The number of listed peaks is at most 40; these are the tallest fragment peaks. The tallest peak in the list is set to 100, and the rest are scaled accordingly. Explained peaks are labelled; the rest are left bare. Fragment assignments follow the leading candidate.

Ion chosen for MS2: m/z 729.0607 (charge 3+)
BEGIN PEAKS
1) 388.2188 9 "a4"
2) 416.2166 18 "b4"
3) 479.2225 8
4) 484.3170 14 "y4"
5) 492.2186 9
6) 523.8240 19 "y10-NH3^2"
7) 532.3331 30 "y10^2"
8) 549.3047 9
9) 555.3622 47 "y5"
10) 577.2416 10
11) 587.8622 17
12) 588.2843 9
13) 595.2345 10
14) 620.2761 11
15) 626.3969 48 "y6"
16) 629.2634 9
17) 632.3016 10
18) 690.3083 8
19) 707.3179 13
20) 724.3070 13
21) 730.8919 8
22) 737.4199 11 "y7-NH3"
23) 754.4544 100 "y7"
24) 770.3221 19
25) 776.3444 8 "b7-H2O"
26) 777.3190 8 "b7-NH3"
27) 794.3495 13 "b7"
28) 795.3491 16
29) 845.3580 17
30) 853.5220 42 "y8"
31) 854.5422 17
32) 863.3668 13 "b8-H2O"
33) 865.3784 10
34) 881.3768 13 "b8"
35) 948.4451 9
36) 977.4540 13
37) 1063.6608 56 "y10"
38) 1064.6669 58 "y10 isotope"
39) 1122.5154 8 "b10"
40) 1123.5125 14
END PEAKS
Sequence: SSLQC(cam)FASLQPLVQAAVLPR
Chance of being right: 0.90
Modifications: carbamidomethylation on C5
Calculated monoisotopic mass: 2184.1725 Da
Mass error: -5.6 ppm
Cleavages seen: 9 of 19
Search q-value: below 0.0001
Protein's organism: Homo sapiens
Order not fixed by the main ion series: S1-Q4, C5-A7, L9-Q10, P11-L12, V17-R20

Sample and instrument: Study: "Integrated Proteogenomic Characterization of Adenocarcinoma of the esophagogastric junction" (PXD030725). organism=Homo sapiens. Protease: trypsin. Mass spectrometer: autoflex.